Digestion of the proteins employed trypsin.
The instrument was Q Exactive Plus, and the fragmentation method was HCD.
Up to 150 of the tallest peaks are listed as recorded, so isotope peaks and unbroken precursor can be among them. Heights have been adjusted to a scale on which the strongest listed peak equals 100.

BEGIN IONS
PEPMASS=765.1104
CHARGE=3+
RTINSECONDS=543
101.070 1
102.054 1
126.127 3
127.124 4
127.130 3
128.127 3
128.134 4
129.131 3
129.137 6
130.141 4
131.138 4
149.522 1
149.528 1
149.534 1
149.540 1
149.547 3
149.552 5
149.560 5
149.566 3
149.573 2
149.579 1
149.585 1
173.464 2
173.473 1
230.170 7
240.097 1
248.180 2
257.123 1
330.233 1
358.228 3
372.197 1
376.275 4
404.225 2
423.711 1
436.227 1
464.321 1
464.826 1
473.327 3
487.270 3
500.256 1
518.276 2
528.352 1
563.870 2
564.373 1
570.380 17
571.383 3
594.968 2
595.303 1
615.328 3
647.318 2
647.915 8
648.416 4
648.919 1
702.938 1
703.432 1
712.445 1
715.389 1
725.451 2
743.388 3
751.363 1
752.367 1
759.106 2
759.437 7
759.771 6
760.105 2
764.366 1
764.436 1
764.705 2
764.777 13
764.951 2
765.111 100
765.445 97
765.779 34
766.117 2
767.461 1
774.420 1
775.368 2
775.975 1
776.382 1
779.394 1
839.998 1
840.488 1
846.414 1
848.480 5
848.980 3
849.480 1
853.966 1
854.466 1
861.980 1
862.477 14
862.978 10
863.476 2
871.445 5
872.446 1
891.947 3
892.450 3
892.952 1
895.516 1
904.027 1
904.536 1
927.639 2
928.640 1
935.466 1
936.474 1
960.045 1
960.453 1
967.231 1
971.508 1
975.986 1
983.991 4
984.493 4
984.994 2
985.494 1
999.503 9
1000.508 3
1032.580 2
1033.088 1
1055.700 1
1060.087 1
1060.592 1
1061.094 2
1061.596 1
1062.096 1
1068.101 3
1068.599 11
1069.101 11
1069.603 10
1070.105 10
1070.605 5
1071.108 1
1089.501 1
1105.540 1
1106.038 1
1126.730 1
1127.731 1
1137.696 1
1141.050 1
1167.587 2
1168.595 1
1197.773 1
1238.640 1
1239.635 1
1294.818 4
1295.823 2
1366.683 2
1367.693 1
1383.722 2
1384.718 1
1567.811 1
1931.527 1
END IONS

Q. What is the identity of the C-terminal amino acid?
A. Lysine (K)

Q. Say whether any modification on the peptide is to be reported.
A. Yes. Modification list: a TMT 6/10/11-plex tag on the N-terminus, a TMT 6/10/11-plex tag on K11 and a TMT 6/10/11-plex tag on K14.

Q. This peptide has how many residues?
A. A total of 14 residues.

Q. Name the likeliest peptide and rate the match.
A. [TMT6plex]-QEQQQQPAAQK[TMT6plex]PPK[TMT6plex] - confident, 99%

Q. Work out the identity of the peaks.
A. 101.070: imm(Q) | 102.054: imm(E) | 126.127: reporter | 127.124: reporter | 127.130: reporter | 128.127: reporter | 128.134: reporter | 129.131: reporter | 129.137: reporter | 130.141: reporter | 131.138: reporter | 230.170: whole tag | 257.123: QQ internal | 330.233: a1 | 358.228: b1 | 376.275: y1 | 464.321: y4 2+ | 464.826: y4 2+ isotope | 473.327: y2 | 487.270: b2 | 528.352: y5 2+ | 563.870: y6 2+ | 564.373: y6 2+ isotope | 570.380: y3 | 571.383: y3 isotope | 615.328: b3 | 647.915: y8 2+ | 648.416: y8 2+ isotope | 648.919: y8 2+ 2nd isotope | 715.389: a4 | 725.451: PAAQK[TMT6plex] internal | 743.388: b4 | 759.106: precursor-H2O 3+ | 759.437: precursor-NH3 3+ | 759.771: precursor-NH3 3+ isotope | 760.105: precursor-NH3 3+ 2nd isotope | 765.111: precursor 3+ | 765.445: precursor 3+ isotope | 765.779: precursor 3+ 2nd isotope | 766.117: precursor 3+ 3rd isotope | 767.461: y10-NH3 2+ | 775.975: y10 2+ | 839.998: y11 2+ | 853.966: b11-NH3 2+ | 854.466: b11-NH3 2+ isotope | 862.477: b11 2+ | 862.978: b11 2+ isotope | 863.476: b11 2+ 2nd isotope | 871.445: b5 | 872.446: b5 isotope | 895.516: y12-NH3 2+ | 904.027: y12 2+ | 904.536: y12 2+ isotope | 927.639: y4 | 928.640: y4 isotope | 960.045: y13-NH3 2+ | 971.508: a6 | 999.503: b6 | 1000.508: b6 isotope | 1055.700: y5 | 1126.730: y6 | 1127.731: y6 isotope | 1167.587: b8 | 1168.595: b8 isotope | 1197.773: y7 | 1238.640: b9 | 1239.635: b9 isotope | 1294.818: y8 | 1295.823: y8 isotope | 1366.683: b10 | 1367.693: b10 isotope

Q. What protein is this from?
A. tRNA ligase (CTHT_0034810, G0S6G2, Chaetomium thermophilum), residues 640 to 653.

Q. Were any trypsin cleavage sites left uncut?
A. None were missed.

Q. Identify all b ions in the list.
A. b1, b2, b3, b4, b5, b6, b8, b9, b10 and b11.